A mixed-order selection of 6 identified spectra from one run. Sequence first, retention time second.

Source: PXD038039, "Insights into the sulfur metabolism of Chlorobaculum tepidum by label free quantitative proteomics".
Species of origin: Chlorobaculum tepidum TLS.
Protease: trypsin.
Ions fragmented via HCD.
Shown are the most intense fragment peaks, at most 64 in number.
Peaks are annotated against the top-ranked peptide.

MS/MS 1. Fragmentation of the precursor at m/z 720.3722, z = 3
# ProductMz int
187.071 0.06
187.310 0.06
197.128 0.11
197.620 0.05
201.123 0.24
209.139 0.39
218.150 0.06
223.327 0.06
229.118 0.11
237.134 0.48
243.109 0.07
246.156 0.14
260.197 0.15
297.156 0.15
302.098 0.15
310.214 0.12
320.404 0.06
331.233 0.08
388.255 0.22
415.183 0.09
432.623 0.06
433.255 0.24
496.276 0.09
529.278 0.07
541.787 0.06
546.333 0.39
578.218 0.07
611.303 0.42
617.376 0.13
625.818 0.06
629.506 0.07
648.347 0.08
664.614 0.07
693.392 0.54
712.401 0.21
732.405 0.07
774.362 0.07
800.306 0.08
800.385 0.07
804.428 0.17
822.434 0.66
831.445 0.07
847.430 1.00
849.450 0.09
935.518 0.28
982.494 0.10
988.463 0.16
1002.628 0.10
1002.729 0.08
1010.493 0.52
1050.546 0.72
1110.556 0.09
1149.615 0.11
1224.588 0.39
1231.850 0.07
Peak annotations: y2 +LK 260.197, y3 +A 331.233, y4 +G 388.255, y7 +FGT 693.392, y8 +E 822.434, y9 +I 935.518, y10 +D 1050.546, y11 +V 1149.615, b2 +HV 237.134, b4 +PV 433.255, b5 +I 546.333, b6 +A 617.376, b7 +D 732.405, b8 +D 847.430, b9 +Y 1010.493, b11 +VD 1224.588, y8-18 804.428, a2 209.139, a9 982.494, int AD 187.071, int VP 197.128, int DI-28 201.123, int DI 229.118, int ADD 302.098, int PVI 310.214, int IADD 415.183, int PVIAD 496.276, int PVIADD 611.303
Interpretation: HVPVIADDYVDIEFGTGALK
Confidence: confident, 99%
Recorded at 156.2 min

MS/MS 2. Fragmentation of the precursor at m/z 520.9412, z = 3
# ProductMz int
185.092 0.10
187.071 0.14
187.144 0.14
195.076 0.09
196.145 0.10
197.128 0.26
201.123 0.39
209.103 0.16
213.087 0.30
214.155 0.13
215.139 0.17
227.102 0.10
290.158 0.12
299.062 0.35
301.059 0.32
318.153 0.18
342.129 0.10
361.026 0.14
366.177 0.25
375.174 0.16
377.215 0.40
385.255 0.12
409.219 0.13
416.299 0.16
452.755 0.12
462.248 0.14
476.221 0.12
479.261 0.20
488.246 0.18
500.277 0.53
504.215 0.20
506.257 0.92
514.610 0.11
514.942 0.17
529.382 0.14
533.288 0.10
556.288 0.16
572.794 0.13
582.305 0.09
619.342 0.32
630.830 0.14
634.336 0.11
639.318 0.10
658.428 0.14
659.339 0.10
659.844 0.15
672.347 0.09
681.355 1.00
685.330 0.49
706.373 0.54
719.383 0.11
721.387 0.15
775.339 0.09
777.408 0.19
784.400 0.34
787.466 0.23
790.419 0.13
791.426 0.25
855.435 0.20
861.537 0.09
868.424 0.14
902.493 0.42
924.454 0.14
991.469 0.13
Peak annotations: y3 +TTR 377.215, y4 +E 506.257, y5 +L 619.342, y6 +S 706.373, y7 +A 777.408, b2 +SL 201.123, b4 +AH 409.219, b5 +F 556.288, b6 +E 685.330, b7 +V 784.400, b8 +A 855.435, y4-18 488.246, b9-18 924.454
Interpretation: SLAHFEVASLETTR
Confidence: confident, 99%
Likely co-fragmented peptide: IDHIIEM[Oxidation]NVPDEEIIKR (4+, m/z 520.77): b3 366.177, y3 416.299, b4 479.261, y4 529.382, y5 658.428, b6 721.387, y6 787.466, b7 868.424, y7 902.493
Recorded at 113.3 min

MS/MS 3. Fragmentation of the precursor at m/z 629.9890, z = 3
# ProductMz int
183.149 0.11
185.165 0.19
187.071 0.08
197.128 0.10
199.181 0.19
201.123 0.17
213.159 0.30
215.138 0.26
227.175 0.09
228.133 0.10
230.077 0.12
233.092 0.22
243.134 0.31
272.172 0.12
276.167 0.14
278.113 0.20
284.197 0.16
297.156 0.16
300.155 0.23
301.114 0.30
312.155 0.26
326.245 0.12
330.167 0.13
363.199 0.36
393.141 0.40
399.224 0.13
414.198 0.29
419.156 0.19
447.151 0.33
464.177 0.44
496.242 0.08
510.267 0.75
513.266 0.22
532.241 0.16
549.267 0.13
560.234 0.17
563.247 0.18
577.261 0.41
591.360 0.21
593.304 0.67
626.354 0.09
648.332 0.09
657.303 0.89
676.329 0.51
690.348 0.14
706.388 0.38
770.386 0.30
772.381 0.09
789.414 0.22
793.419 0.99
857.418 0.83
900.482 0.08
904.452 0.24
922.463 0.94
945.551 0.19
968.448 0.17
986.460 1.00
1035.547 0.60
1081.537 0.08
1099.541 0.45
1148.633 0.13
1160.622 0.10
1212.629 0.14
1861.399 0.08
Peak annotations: y2 +TR 276.167, y3 +S 363.199, y4 +F 510.267, y5 +M[Oxidation] 657.303, y6 +L 770.386, y7 +S 857.418, y8 +E 986.460, y9 +L 1099.541, y10 +I 1212.629, b2 +YN 278.113, b3 +D 393.141, b4 +A 464.177, b5 +I 577.261, b6 +V 676.329, b7 +I 789.414, y5-64 593.304, y6-64 706.388, y7-64 793.419, y8-64 922.463, y8-18 968.448, y9-64 1035.547, y9-18 1081.537, y10-64 1148.633, b4-17 447.151, b5-17 560.234, b7-17 772.381, a5 549.267, a6 648.332, int IV-28 185.165, int DA 187.071, int IL-28 199.181, int SL 201.123, int IV 213.159, int LE-28 215.138, int IL 227.175, int ND 230.077, int LE 243.134, int AIV 284.197, int DAI 300.155, int NDA 301.114, int LES-18 312.155, int IVI 326.245, int LES 330.167, int DAIV 399.224, int NDAI 414.198
Interpretation: YNDAIVILESLM[Oxidation]FSTR
Confidence: confident, 99%
Recorded at 179.2 min

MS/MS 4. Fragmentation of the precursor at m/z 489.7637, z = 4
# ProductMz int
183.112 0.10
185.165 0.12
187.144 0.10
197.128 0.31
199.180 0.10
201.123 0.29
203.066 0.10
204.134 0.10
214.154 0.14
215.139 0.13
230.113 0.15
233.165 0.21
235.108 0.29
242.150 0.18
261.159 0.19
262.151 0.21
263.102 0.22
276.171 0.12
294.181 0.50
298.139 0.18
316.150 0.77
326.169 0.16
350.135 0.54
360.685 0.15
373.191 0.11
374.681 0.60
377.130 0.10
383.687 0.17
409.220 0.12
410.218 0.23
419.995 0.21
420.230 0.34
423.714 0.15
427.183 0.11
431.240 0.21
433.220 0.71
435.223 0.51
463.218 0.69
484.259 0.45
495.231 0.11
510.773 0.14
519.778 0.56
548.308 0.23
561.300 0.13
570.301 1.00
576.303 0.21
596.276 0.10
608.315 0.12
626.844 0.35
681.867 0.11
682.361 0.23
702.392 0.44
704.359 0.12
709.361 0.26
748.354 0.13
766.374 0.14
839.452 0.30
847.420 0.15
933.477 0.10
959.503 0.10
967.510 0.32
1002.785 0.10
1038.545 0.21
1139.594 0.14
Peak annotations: y2 +FK 294.181, y3 +H 431.240, y6 +SAI 702.392, y7 +H 839.452, y7^2 420.230, y9 +GA 967.510, y9^2 484.259, y10 +A 1038.545, y10^2 519.778, y11 +T 1139.594, y11^2 570.301, y12^2 +I 626.844, b2 +LS 201.123, b3 +D 316.150, b4 +F 463.218, b5 +L 576.303, b6 +Q 704.359, y2-18 276.171, y10-18^2 510.773, y11-18^2 561.300, y13-18^2 681.867, y13-17^2 682.361, b2-18 183.112, b3-18 298.139, a4 435.223, a5 548.308, int IT-28 187.144, int IT-18 197.128, int SD 203.066, int LQ-28 214.154, int IT 215.139, int TAG 230.113, int FL-28 233.165, int DF-28 235.108, int LQ 242.150, int FL 261.159, int DF 263.102, int SDF 350.135, int HSAI 409.220
Interpretation: LSDFLQITAGAHSAIHFK
Confidence: confident, 99%
Recorded at 145.2 min

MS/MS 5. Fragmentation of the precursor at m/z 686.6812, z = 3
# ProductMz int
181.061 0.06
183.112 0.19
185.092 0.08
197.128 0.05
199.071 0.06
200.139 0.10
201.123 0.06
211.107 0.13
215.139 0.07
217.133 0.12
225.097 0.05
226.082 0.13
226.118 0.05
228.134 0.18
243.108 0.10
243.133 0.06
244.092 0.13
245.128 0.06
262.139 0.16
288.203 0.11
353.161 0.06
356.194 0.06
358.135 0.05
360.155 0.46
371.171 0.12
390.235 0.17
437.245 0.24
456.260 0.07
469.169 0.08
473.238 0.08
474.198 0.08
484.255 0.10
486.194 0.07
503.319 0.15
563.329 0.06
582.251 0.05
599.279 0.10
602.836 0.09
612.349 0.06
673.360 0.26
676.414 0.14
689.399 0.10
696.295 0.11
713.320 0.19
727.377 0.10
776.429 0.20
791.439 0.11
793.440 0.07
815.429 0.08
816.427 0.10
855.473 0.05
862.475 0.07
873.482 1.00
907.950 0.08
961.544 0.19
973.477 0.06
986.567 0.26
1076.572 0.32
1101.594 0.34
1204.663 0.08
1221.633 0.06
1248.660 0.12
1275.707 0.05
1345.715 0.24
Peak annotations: y2 +DK 262.139, y3 +K 390.235, y4 +L 503.319, y5 +W 689.399, y6 +S 776.429, y7 +P 873.482, y7^2 437.245, y8 +L 986.567, y9 +D 1101.594, y10 +F 1248.660, y11 +P 1345.715, y11^2 673.360, b2 +LN 228.134, b3 +Q 356.194, b5 +NE 599.279, b6 +N 713.320, y7-18 855.473, b2-17 211.107, b5-17 582.251, b6-17 696.295, a2 200.139, int PS 185.092, int PF-28 217.133, int NE-18 226.082, int NQ 243.108, int NE 244.092, int PF 245.128, int PSW-18 353.161, int NEN 358.135, int PFD 360.155, int PSW 371.171, int PFDL 473.238, int NPFD 474.198, int LPSW 484.255, int NQNE 486.194, int PSWLK 612.349, int PSWLKD 727.377
Interpretation: LNQNENPFDLPSWLKDK
Confidence: confident, 99%
Recorded at 149.2 min

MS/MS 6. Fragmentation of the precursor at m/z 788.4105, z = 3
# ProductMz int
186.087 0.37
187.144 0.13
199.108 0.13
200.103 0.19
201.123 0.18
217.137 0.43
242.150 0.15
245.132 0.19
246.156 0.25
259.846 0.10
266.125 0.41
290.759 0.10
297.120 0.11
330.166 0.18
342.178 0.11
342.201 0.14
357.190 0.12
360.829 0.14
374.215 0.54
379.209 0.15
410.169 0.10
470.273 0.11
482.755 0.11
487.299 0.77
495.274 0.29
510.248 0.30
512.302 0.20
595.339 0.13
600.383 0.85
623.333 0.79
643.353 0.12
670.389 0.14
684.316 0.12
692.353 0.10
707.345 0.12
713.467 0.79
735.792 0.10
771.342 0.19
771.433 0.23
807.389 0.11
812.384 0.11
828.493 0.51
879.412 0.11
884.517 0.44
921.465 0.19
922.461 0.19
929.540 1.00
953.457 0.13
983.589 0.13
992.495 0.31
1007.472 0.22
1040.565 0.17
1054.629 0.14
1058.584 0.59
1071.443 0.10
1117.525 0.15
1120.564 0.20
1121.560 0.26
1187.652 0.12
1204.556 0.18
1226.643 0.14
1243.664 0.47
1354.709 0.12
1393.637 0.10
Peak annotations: y2 +AR 246.156, y3 +Q 374.215, y4 +I 487.299, y5 +L 600.383, y6 +I 713.467, y7 +D 828.493, y8 +T 929.540, y9 +E 1058.584, y11 +GQ 1243.664, b2 +IM 245.132, b4 +IH 495.274, b5 +Q 623.333, b9 921.465, b10 +A 992.495, b11 +Q 1120.564, y3-17 357.190, y4-17 470.273, y9-18 1040.565, y11-17 1226.643, a2 217.137, a5 595.339, int QG 186.087, int AQ 200.103, int IQ 242.150, int HQ 266.125, int TDI 330.166, int DIL 342.201, int IHQ 379.209, int MIHQ 510.248, b9+i 922.461, b11+i 1121.560
Interpretation: IMIHQPSGGAQGQETDILIQAR
Confidence: confident, 99%
Recorded at 110.1 min